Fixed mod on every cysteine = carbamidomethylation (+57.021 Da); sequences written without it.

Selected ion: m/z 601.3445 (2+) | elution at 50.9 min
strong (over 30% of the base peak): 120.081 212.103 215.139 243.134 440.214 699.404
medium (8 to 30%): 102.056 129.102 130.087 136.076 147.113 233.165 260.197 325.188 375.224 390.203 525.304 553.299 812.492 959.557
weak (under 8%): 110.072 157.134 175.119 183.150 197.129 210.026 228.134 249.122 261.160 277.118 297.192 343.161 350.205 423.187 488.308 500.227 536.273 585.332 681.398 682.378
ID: LEFLPNLDIK [firm, 99%]
Modifications: none | Formula: C57H92N12O16 | Bonds covered: 7 of 9 | Source protein: Dynein axonemal heavy chain 12 (DNAH12, Q6ZR08) | Location: 1031-1040 | Observed mass: 1200.674 Da | Order not shown by the fragments: L1-E2, P5-N6
Identified fragments:
mz,ion
147.113,y_1
260.197,y_2
375.224,y_3
488.308,y_4
699.404,y_6
350.205,y_6(2+)
812.492,y_7
959.557,y_8
243.134,b_2
390.203,b_3
129.102,y_1-H2O
130.087,y_1-NH3
681.398,y_6-H2O
682.378,y_6-NH3
215.139,a_2
212.103,int PN
228.134,int NL
233.165,int FL-CO
249.122,int EF-CO
261.160,int FL
277.118,int EF
325.188,int LPN
343.161,int NLD
440.214,int PNLD
553.299,int PNLDI
102.056,immonium E
120.081,immonium F

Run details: The material is from Homo sapiens. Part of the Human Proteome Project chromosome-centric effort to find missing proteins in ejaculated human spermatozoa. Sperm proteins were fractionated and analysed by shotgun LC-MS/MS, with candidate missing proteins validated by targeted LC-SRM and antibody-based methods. Recorded for this sample: material: ejaculated spermatozoa. Peptides were produced with trypsin as the protease. Ion dissociation was performed by HCD.